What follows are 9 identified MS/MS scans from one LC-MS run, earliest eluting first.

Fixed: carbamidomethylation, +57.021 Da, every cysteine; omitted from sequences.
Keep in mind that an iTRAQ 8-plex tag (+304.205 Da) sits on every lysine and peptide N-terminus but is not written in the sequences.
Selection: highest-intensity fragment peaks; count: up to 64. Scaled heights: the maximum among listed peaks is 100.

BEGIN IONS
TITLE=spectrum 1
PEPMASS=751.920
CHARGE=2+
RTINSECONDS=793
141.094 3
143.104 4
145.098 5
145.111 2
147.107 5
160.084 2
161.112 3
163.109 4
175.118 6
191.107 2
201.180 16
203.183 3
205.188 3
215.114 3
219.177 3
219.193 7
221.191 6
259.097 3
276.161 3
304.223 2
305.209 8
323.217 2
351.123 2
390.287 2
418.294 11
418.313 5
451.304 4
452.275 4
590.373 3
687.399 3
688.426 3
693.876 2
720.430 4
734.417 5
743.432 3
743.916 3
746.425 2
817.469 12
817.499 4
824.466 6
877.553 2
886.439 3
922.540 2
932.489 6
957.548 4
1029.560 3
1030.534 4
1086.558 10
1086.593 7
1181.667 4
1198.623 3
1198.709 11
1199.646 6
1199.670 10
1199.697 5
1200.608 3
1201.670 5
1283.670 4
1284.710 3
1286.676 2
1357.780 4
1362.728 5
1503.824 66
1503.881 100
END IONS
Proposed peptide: IGPNASISANVR - 90%
PTMs: only the fixed ones
Fragment matches: 175.118 [y1 +R], 746.425 [y7], 817.469 [y8 +A], 418.294 [b1 +I], 957.548 [b7], 743.432 [p-NH3++], 305.209 [whole tag]

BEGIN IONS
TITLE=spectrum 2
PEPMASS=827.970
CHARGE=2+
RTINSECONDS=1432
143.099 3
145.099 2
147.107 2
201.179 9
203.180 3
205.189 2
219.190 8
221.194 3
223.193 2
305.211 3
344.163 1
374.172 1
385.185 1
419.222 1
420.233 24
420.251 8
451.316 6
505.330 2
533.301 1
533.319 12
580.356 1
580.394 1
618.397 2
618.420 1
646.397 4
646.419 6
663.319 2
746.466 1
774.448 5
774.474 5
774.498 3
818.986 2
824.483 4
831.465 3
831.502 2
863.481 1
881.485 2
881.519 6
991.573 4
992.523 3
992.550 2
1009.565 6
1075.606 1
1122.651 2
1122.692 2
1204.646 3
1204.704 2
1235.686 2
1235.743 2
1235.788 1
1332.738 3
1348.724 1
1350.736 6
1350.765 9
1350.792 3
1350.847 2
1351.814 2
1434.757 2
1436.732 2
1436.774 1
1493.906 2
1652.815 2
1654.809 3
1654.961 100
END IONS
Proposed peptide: DIIQGPFEK - 99%
PTMs: only the fixed ones
Fragment matches: 451.316 [y1 +K], 580.356 [y2 +E], 824.483 [y4 +PF], 881.519 [y5 +G], 1009.565 [y6 +Q], 1122.651 [y7 +I], 1235.743 [y8 +I], 420.233 [b1 +D], 533.319 [b2 +I], 646.397 [b3 +I], 774.474 [b4 +Q], 831.502 [b5 +G], 1075.606 [b7 +PF], 1204.646 [b8 +E], 863.481 [y5-H2O], 992.523 [y6-NH3], 505.330 [a2], 618.420 [a3], 746.466 [a4], 818.986 [p-H2O++], 1654.961 [p], 374.172 [int PFE], 305.211 [whole tag]

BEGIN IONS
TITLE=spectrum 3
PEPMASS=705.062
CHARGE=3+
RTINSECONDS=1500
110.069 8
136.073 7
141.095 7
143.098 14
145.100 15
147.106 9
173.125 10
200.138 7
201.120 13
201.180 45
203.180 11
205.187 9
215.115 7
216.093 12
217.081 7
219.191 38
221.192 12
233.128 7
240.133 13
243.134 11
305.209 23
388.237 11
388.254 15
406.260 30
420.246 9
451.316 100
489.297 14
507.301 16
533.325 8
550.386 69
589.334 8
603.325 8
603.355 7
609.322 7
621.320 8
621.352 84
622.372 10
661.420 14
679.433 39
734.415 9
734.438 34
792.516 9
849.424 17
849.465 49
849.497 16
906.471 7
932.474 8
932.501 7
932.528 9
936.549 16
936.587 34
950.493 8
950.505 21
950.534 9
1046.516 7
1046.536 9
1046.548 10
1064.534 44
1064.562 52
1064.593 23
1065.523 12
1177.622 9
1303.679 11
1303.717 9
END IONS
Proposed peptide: TTNLDTNIGSLEVK - 99%
PTMs: only the fixed ones
Fragment matches: 451.316 [y1 +K], 550.386 [y2 +V], 679.433 [y3 +E], 792.516 [y4 +L], 936.549 [y6 +GS], 406.260 [b1 +T], 507.301 [b2 +T], 621.352 [b3 +N], 734.438 [b4 +L], 849.465 [b5 +D], 950.505 [b6 +T], 1064.562 [b7 +N], 1177.622 [b8 +I], 661.420 [y3-H2O], 388.254 [y4-NH3++], 489.297 [b2-H2O], 932.501 [b6-H2O], 1046.536 [b7-H2O], 1303.679 [b10-H2O], 217.081 [int DT], 243.134 [int LE]

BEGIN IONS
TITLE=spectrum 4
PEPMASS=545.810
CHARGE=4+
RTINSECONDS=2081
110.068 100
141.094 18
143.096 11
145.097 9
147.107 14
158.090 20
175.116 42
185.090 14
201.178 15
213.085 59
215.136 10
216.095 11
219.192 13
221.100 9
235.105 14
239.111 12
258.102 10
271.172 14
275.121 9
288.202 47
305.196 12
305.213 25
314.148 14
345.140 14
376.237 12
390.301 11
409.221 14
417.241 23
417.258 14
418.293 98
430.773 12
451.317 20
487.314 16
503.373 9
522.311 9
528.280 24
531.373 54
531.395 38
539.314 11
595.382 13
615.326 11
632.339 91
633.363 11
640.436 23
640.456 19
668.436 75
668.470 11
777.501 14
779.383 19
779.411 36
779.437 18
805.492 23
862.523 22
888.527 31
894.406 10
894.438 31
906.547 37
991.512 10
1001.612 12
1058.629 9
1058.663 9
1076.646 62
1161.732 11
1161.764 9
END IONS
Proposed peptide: ILHHTIGLPDFSQELR - 99%
PTMs: only the fixed ones
Fragment matches: 175.116 [y1 +R], 288.202 [y2 +L], 417.241 [y3 +E], 632.339 [y5 +SQ], 779.411 [y6 +F], 894.438 [y7 +D], 418.293 [b1 +I], 531.373 [b2 +L], 668.436 [b3 +H], 805.492 [b4 +H], 906.547 [b5 +T], 1076.646 [b7 +IG], 595.382 [b8++ +L], 158.090 [y1-NH3], 271.172 [y2-NH3], 528.280 [y4-NH3], 888.527 [b5-H2O], 1001.612 [b6-H2O], 1058.629 [b7-H2O], 390.301 [a1], 640.436 [a3], 777.501 [a4], 185.090 [int PD-CO], 213.085 [int PD], 215.136 [int TI], 216.095 [int SQ], 235.105 [int FS], 239.111 [int HT], 275.121 [int HH], 345.140 [int SQE], 110.068 [H immonium], 305.213 [whole tag]

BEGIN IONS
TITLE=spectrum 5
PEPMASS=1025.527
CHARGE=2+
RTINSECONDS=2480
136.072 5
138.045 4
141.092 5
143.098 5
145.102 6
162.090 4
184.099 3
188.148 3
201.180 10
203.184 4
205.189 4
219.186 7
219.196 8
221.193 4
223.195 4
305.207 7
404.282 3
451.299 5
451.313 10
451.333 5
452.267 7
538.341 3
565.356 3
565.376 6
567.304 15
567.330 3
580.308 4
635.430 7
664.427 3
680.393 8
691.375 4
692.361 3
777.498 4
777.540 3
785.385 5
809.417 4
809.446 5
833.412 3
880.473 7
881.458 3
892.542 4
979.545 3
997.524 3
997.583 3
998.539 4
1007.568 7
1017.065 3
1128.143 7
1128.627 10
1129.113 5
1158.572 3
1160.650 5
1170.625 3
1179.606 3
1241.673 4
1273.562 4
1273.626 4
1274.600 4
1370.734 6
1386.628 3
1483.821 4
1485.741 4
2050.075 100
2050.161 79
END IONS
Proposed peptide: FDLEAYDDLVNK - 99%
PTMs: only the fixed ones
Fragment matches: 451.313 [y1 +K], 565.356 [y2 +N], 664.427 [y3 +V], 892.542 [y5 +DL], 1007.568 [y6 +D], 1170.625 [y7 +Y], 1241.673 [y8 +A], 1370.734 [y9 +E], 1483.821 [y10 +L], 567.304 [b2 +FD], 680.393 [b3 +L], 809.446 [b4 +E], 880.473 [b5 +A], 1158.572 [b7 +YD], 1485.741 [b10 +DLV]

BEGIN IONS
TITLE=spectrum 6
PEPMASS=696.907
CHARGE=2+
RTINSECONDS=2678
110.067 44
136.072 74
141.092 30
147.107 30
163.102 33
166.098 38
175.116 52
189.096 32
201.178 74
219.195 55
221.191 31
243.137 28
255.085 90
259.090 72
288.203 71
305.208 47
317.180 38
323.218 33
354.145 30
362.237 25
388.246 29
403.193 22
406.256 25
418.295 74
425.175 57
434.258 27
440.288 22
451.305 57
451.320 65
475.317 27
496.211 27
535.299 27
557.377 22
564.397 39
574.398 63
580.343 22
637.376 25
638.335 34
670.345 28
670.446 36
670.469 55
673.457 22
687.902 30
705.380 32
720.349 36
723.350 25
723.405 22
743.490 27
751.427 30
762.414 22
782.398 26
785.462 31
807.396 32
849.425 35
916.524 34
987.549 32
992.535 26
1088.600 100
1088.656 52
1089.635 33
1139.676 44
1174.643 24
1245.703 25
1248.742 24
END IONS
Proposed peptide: TAMDIVGLLR - 90%
PTMs: only the fixed ones
Fragment matches: 175.116 [y1 +R], 288.203 [y2 +L], 557.377 [y5 +VGL], 670.469 [y6 +I], 916.524 [y8 +MD], 987.549 [y9 +A], 406.256 [b1 +T], 992.535 [b7], 580.343 [a3], 687.902 [p-H2O++]

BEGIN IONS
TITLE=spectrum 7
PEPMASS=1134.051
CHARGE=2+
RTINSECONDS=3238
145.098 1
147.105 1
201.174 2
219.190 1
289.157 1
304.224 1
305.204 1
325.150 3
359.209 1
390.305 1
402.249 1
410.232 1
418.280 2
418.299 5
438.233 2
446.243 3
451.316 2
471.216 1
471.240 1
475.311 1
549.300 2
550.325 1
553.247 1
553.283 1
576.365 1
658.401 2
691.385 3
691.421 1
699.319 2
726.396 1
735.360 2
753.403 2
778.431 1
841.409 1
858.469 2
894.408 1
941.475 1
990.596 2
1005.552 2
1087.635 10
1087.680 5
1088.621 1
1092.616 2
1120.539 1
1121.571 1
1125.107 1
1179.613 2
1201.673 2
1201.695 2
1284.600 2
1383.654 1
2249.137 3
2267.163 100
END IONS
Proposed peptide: LGTDSYFSSFAEVLSPSR - 90%
PTMs: only the fixed ones
Fragment matches: 359.209 [y3 +PSR], 446.243 [y4 +S], 658.401 [y6 +VL], 858.469 [y8 +AE], 1005.552 [y9 +F], 1179.613 [y11 +SS], 418.299 [b1 +L], 475.311 [b2 +G], 576.365 [b3 +T], 691.385 [b4 +D], 778.431 [b5 +S], 941.475 [b6 +Y], 390.305 [a1], 2267.163 [p]

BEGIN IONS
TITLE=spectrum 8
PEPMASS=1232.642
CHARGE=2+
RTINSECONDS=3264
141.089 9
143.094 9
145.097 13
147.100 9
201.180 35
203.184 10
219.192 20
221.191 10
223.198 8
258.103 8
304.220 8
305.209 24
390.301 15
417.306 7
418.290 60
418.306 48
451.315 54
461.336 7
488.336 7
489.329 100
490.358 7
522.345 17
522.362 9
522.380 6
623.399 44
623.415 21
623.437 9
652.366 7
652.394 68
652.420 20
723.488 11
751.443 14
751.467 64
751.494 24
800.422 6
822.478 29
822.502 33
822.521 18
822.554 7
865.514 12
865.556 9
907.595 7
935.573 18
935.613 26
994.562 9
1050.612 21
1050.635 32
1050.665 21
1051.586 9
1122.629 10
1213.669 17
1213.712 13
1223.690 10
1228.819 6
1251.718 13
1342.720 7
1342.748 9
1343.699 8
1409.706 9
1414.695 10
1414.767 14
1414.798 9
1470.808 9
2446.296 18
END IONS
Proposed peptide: LAYVALDYEQELETAK - 99%
PTMs: only the fixed ones
Fragment matches: 451.315 [y1 +K], 522.362 [y2 +A], 623.399 [y3 +T], 865.514 [y5 +LE], 994.562 [y6 +E], 1122.629 [y7 +Q], 418.290 [b1 +L], 489.329 [b2 +A], 652.394 [b3 +Y], 751.467 [b4 +V], 822.502 [b5 +A], 935.573 [b6 +L], 1050.612 [b7 +D], 1213.669 [b8 +Y], 1342.720 [b9 +E], 390.301 [a1], 461.336 [a2], 1223.690 [p-H2O++], 305.209 [whole tag]

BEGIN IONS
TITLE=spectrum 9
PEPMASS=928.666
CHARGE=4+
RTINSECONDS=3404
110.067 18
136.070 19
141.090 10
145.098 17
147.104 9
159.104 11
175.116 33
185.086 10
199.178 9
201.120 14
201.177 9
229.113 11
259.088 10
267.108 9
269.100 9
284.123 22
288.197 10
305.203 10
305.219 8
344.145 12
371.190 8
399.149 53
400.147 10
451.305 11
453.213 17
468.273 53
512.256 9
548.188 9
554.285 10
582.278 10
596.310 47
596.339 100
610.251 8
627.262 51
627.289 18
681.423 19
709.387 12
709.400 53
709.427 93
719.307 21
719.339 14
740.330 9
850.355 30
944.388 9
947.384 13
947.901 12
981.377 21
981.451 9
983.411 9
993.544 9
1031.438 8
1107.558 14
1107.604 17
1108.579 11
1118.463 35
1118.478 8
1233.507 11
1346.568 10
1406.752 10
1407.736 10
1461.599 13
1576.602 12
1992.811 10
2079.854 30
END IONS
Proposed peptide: YQLPGEDLDALISVTTDDDLDHMMHEYDR - 99%
PTMs: only the fixed ones
Fragment matches: 175.116 [y1 +R], 453.213 [y3 +YD], 719.307 [y5 +HE], 850.355 [y6 +M], 284.123 [y6+++], 981.377 [y7 +M], 1118.463 [y8 +H], 1346.568 [y10 +LD], 1461.599 [y11 +D], 1576.602 [y12 +D], 947.384 [y15++ +TTD], 1992.811 [y16 +V], 2079.854 [y17 +S], 468.273 [b1 +Y], 596.339 [b2 +Q], 709.427 [b3 +L], 1107.558 [b7], 1031.438 [y17-H2O++], 681.423 [a3], 267.108 [int HE], 344.145 [int DLD], 399.149 [int PGED], 400.147 [int HMM], 627.262 [int PGEDLD]

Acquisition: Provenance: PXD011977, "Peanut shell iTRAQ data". Organism: Arachis hypogaea. Sample conditions: run type: fraction series; material: shell; extract: high-pH reversed-phase peptide fraction; itraq channels: mixed treatment conditions. Proteolysis: trypsin. Instrument: TripleTOF 5600.